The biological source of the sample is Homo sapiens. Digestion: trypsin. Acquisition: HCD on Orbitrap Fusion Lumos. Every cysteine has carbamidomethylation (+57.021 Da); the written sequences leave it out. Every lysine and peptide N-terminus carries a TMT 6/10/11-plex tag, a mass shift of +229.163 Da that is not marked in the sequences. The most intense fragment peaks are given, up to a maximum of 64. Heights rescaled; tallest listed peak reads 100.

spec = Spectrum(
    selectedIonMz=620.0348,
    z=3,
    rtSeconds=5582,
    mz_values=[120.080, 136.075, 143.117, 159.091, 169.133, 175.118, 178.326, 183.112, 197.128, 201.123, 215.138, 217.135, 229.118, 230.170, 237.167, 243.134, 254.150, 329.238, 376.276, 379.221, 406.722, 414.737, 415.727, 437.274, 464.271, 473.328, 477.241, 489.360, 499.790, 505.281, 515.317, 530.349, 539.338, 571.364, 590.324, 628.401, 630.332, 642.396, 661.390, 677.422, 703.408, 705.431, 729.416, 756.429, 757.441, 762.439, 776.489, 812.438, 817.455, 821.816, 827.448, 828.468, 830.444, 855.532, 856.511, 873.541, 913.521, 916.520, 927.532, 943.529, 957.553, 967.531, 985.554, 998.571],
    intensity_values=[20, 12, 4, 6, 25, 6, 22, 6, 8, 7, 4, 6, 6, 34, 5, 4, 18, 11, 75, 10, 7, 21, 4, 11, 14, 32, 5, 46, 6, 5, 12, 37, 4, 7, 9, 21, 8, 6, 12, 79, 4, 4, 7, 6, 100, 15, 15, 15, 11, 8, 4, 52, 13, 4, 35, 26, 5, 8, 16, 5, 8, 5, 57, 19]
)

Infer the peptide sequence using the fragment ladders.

The precursor at m/z 620.0348, charge 3+, has a neutral mass of 1857.083 Da.

y series, C-terminal residue first, counted from water plus a proton (19.018):
y1 376.276: +357.258 = K(+229.16)
y2 489.360: +113.084 = L/I
y4 677.422: +188.062 = a gap that may be G + M, or S + T (this step gives no order)
y5 776.489: +99.067 = V
y6 873.541: +97.052 = P
The gap from the last y ion to the whole peptide (MH+) is 984.55, which corresponds to residues not identified by this step

b series from the N-terminal end, starting value H+ (1.007):
b1 329.238: +328.231 = V with the terminal +229.16
b2 515.317: +186.079 = W
b3 628.401: +113.084 = L/I
b4 757.441: +129.040 = E
b5 856.511: +99.070 = V
b6 985.554: +129.043 = E

Combined: VWLEVEPV<188.062>LK. These steps give only the mass of each gap. Each L may be isoleucine.

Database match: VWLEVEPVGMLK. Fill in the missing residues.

- GM: calculated 188.062, observed 188.062
The peptide's calculated mass is 1857.084 Da.

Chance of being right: 0.99
Interpreted peaks: {"376.276": "y1", "489.360": "y2", "677.422": "y4", "776.489": "y5", "873.541": "y6", "437.274": "y6++", "329.238": "b1", "515.317": "b2", "628.401": "b3", "757.441": "b4", "856.511": "b5", "985.554": "b6", "756.429": "y11-H2O++", "957.553": "a6", "169.133": "internal PV-CO", "197.128": "internal PV", "201.123": "internal EV-CO", "215.138": "internal LE-CO", "229.118": "internal EV", "243.134": "internal LE", "254.150": "internal PVG", "159.091": "imm(W)", "230.170": "intact tag"}